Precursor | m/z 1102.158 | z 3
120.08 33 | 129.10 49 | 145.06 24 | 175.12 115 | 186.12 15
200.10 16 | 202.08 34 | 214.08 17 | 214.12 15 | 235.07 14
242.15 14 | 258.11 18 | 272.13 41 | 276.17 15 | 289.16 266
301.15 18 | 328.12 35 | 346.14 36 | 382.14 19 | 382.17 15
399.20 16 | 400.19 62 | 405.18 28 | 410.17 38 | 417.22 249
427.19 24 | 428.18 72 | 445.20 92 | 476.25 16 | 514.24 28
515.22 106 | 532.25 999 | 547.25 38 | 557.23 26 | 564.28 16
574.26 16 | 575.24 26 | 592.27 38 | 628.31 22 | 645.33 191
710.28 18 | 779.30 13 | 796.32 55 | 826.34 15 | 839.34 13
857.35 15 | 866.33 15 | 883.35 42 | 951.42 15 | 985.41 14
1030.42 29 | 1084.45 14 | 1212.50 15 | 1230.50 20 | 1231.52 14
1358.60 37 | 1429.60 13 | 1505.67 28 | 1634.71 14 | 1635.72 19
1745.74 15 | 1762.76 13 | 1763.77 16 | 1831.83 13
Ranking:
1) GSSNVFSM(ox)FEQAQIQEFKEAFSC(triox)IDQNR (confidence 0.90)
PTMs: oxidation on M8 and trioxidation on C23
Molecular formula: C140H210N38O51S2
From protein: Myosin regulatory light chain 2, atrial isoform (MYL7, Q01449)
Species: Homo sapiens
Residues whose order the peaks leave open: G1-S2, S3-N4, S7-M8, F9-Q13, K18-A20
Marked peaks:
mz,ion
120.08,imm(F)
145.06,b2
175.12,y1
186.12,NV-CO internal
200.10,QA internal
202.08,SN internal
214.08,b3-H2O
214.12,NV internal
235.07,SM(ox) internal
242.15,QI internal
258.11,EQ internal
272.13,y2-NH3
276.17,FK internal
289.16,y2
301.15,SNV internal
328.12,b4-H2O
346.14,b4
382.14,FSM(ox) internal
400.19,y3-NH3
405.18,FEQ internal
417.22,y3
427.19,b5-H2O
428.18,b5-NH3
445.20,b5
476.25,FKEA internal
514.24,y4-H2O
515.22,y4-NH3
532.25,y4
564.28,a6
574.26,b6-H2O
575.24,b6-NH3
592.27,b6
628.31,y5-NH3
645.33,y5
779.30,y6-NH3
796.32,y6
826.34,b8
866.33,y7-NH3
883.35,y7
1030.42,y8
1084.45,b10-H2O
1212.50,b11-H2O
1358.60,y11
1429.60,b13
1505.67,y12
1634.71,y13
1635.72,y13 M+1
1745.74,y14-NH3
1762.76,y14
1763.77,y14 M+1

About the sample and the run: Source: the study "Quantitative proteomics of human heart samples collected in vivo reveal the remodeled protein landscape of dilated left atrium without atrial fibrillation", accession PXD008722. The analysed material came from Homo sapiens. Experimental condition: material: right atrium biopsy; clinical group: mitral valve regurgitation; fraction: 11. The sample was digested using trypsin. These are HCD spectra acquired on Q Exactive.